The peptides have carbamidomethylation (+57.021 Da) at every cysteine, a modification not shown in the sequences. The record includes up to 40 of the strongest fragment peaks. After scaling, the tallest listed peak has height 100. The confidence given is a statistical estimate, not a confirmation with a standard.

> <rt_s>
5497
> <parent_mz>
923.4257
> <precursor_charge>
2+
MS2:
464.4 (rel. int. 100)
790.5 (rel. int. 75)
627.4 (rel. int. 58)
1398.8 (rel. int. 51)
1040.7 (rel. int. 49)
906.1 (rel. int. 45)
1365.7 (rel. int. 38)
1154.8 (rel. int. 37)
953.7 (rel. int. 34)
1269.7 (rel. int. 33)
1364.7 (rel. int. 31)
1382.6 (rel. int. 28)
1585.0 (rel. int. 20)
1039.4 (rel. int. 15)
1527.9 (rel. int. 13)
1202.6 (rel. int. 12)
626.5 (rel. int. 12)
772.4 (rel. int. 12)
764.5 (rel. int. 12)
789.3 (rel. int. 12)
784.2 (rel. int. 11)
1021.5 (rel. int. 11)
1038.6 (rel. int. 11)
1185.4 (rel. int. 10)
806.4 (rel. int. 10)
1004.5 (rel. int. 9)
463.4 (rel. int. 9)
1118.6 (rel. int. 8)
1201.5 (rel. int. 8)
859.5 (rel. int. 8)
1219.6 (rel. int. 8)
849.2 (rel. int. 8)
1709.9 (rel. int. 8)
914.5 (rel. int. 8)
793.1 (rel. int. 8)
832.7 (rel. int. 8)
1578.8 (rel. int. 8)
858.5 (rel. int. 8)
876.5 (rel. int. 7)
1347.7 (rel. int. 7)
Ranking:
1. FNGEEDNSYYYPVIK[+8.0142] 99%
Mods: a heavy SILAC label on K15
Theoretical neutral mass: 1844.8348 Da
Bond coverage: 11 of 14
Interpreted peaks: y4 464.4; y10-H2O^2 626.5; y5 627.4; y12^2 764.5; y6-H2O 772.4; y13-H2O^2 784.2; b7-NH3 789.3; y6 790.5; y13^2 793.1; b7 806.4; b8-NH3 876.5; prec-H2O^2 914.5; y7 953.7; b9-H2O 1038.6; b9-NH3 1039.4; y8 1040.7; y9 1154.8; b10-H2O 1201.5; b10-NH3 1202.6; b10 1219.6; y10 1269.7; b11-H2O 1364.7; b11-NH3 1365.7; b11 1382.6; y11 1398.8; y12 1527.9; b13 1578.8; y13 1585.0

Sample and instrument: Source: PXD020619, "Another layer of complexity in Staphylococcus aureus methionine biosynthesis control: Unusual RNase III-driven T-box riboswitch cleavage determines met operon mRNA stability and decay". The sample is from Staphylococcus aureus subsp. aureus str. Newman. Cleavage enzyme: trypsin. Peptide fragmentation: CID. Expect fragment mass errors of up to 0.5 m/z.